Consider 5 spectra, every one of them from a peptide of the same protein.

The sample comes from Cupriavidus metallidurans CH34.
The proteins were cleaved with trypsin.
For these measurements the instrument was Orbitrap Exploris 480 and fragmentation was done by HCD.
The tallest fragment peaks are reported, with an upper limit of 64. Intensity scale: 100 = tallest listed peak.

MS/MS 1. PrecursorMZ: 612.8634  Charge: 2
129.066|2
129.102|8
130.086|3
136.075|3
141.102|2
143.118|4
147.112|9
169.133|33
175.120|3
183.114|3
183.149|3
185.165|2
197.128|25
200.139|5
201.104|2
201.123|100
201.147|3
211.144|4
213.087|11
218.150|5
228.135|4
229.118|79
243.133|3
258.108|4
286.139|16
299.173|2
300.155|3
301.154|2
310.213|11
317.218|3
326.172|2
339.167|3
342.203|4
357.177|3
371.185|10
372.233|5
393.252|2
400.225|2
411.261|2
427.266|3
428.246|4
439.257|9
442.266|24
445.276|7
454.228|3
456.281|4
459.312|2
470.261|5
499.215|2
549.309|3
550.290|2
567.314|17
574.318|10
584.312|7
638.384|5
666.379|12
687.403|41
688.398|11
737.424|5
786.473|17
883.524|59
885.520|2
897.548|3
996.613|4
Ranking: {"DLLPVLEQVAK": 0.99}
Interpreted peaks: y1 at 147.112, y2 at 218.150, y3 at 317.218, y4 at 445.276, y5 at 574.318, y6 at 687.403, y7 at 786.473, y8 at 883.524, y8(2+) at 442.266, y9 at 996.613, b2 at 229.118, b3 at 342.203, b4 at 439.257, y1-H2O at 129.102, y1-NH3 at 130.086, y2-H2O at 200.139, y4-H2O at 427.266, y4-NH3 at 428.246, a2 at 201.123, a4 at 411.261, int PV-CO at 169.133, int LP-CO at 183.149, int PV at 197.128, int LP at 211.144, int QV at 228.135, int LE at 243.133, int EQ at 258.108, int QVA at 299.173, int LPV at 310.213, int EQV-H2O at 339.167, int EQV at 357.177, int VLEQ at 470.261, int PVLEQ at 567.314, int PVLEQV at 666.379

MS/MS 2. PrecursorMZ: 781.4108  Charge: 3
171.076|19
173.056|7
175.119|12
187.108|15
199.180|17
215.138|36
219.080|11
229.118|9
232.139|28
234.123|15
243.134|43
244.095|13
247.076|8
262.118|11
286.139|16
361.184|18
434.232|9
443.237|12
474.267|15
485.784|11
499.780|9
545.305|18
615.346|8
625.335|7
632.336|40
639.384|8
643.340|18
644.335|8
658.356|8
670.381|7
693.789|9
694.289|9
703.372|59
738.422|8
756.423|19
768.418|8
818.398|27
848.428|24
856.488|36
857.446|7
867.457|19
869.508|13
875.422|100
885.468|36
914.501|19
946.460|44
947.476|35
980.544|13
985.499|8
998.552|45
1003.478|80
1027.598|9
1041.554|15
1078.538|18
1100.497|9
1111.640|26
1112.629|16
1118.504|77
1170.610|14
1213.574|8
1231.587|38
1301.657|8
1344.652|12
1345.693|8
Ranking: {"IEIGKENTIIIDGAGDASAIEGR": 0.99}
Interpreted peaks: y1 at 175.119, y2 at 232.139, y3 at 361.184, y4 at 474.267, y5 at 545.305, y6 at 632.336, y7 at 703.372, y8 at 818.398, y9 at 875.422, y10 at 946.460, y11 at 1003.478, y12 at 1118.504, y13 at 1231.587, b2 at 243.134, b6 at 670.381, b8 at 885.468, b8(2+) at 443.237, b9 at 998.552, b9(2+) at 499.780, b10 at 1111.640, y12-H2O at 1100.497, y13-H2O at 1213.574, y20-NH3(2+) at 985.499, y21-H2O(2+) at 1041.554, b8-H2O at 867.457, b8-H2O(2+) at 434.232, b9-H2O at 980.544, a2 at 215.138, int DG at 173.056, int ID at 229.118, int EN at 244.095, int IDG at 286.139

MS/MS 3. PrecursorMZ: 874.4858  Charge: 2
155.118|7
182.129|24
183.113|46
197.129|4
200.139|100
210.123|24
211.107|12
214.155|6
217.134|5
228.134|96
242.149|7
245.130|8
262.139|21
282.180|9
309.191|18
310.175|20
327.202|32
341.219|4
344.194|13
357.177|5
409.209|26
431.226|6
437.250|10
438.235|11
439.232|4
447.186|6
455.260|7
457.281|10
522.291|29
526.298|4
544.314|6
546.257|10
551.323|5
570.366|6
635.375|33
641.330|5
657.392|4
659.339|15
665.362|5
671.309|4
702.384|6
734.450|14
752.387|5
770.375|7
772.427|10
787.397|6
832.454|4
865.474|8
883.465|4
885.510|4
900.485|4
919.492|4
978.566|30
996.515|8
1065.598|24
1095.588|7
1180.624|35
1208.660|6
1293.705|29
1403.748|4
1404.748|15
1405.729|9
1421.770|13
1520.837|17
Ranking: {"QVVQLDSPFVLLFDK": 0.99}
Interpreted peaks: y2 at 262.139, y3 at 409.209, y4 at 522.291, y5 at 635.375, y6 at 734.450, y8 at 978.566, y9 at 1065.598, y10 at 1180.624, y11 at 1293.705, y12 at 1421.770, y13 at 1520.837, b2 at 228.134, b3 at 327.202, b4 at 455.260, y12-H2O at 1403.748, y12-NH3 at 1404.748, y12-H2O(2+) at 702.384, b2-H2O at 210.123, b2-NH3 at 211.107, b3-H2O at 309.191, b3-NH3 at 310.175, b4-H2O at 437.250, b4-NH3 at 438.235, b5-NH3 at 551.323, b6-H2O at 665.362, b7-H2O at 752.387, b9-H2O at 996.515, b10-H2O at 1095.588, b11-H2O at 1208.660, a2 at 200.139, prec-H2O(2+) at 865.474, int QL-CO at 214.155, int PF-CO at 217.134, int QL at 242.149, int PF at 245.130, int VQL at 341.219, int PFV at 344.194, int QLD at 357.177, int SPFV at 431.226, int DSPF at 447.186, int PFVL at 457.281, int PFVLL at 570.366

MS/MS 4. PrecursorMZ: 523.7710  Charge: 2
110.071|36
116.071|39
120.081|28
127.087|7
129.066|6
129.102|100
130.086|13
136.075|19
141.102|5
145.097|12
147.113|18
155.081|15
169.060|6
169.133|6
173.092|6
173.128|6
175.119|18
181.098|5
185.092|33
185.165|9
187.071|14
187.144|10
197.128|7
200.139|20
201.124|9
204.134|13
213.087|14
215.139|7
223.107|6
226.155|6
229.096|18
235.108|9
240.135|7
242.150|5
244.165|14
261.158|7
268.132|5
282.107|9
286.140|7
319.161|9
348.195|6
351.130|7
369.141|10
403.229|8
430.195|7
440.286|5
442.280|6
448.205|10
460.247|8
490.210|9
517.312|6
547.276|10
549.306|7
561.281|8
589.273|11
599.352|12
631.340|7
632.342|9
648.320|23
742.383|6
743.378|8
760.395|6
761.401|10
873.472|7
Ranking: {"EGVITVEDGK": 0.99}
Interpreted peaks: y1 at 147.113, y2 at 204.134, y3 at 319.161, y4 at 448.205, y5 at 547.276, y6 at 648.320, y7 at 761.401, b2 at 187.071, b3 at 286.140, y1-H2O at 129.102, y1-NH3 at 130.086, y4-H2O at 430.195, b2-H2O at 169.060, b3-H2O at 268.132

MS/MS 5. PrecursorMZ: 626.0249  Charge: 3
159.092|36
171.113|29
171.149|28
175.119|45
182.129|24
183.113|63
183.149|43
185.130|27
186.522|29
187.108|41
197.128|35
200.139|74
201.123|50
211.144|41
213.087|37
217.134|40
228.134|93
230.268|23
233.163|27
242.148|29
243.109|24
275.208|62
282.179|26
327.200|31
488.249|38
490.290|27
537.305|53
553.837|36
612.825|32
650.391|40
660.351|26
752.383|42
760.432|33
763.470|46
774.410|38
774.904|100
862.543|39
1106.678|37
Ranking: {"QVVQLDSPFVLLFDKK": 0.99}
Interpreted peaks: y2 at 275.208, y4 at 537.305, y5 at 650.391, y6 at 763.470, y7 at 862.543, y9 at 1106.678, y9(2+) at 553.837, b2 at 228.134, b3 at 327.200, y3-NH3(2+) at 187.108, b7-H2O at 752.383, a2 at 200.139

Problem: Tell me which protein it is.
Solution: Chaperonin GroEL (groEL, Q1LQS4).

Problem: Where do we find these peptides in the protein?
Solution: EGVITVEDGK (172-181), QVVQLDSPFVLLFDK (211-225), QVVQLDSPFVLLFDKK (211-226), DLLPVLEQVAK (232-242), IEIGKENTIIIDGAGDASAIEGR (323-345).

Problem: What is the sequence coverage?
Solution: Together they cover 60 out of 547 residues (11%).